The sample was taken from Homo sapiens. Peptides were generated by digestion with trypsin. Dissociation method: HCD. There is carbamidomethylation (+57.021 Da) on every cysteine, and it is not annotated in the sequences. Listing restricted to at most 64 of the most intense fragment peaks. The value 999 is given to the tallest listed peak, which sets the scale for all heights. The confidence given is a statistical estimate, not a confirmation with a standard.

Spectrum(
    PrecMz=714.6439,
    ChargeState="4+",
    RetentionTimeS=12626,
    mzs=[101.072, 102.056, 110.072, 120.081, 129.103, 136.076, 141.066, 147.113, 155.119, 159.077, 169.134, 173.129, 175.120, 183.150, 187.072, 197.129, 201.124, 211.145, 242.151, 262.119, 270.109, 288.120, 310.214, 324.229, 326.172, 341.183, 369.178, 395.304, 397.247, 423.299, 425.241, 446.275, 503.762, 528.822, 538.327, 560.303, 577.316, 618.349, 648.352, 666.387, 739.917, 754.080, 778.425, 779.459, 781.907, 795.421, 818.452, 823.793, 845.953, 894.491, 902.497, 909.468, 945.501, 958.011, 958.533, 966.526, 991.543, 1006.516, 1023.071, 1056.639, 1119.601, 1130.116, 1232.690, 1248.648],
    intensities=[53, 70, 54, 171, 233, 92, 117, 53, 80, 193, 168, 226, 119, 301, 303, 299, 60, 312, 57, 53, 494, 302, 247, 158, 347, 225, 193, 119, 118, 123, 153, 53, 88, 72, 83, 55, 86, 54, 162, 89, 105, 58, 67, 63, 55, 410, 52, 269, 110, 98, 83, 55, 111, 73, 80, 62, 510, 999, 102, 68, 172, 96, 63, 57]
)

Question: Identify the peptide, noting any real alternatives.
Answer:
1. GETVPLDVLQIKGEKEQPVFAMTGLR (firm)

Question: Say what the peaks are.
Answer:
imm(Q): 101.072
imm(E): 102.056
imm(F): 120.081
a2: 159.077
int VP-28: 169.134
int TV-28: 173.129
y1: 175.120
int PL-28: 183.150
b2: 187.072
int VP: 197.129
int TV: 201.124
int PL: 211.145
int LQ: 242.151
b3-18: 270.109
b3: 288.120
int VPL: 310.214
int PLD: 326.172
b4-18: 369.178
int VPLD: 425.241
y4: 446.275
int PLDVL: 538.327
y10^2+: 560.303
y5: 577.316
y6: 648.352
int PLDVLQ: 666.387
y14^2+: 781.907
y7: 795.421
y22^3+: 823.793
y15^2+: 845.953
y8: 894.491
y16^2+: 902.497
y17-17^2+: 958.011
y17^2+: 966.526
y9: 991.543
y18^2+: 1023.071
y10: 1119.601
y20^2+: 1130.116
y11: 1248.648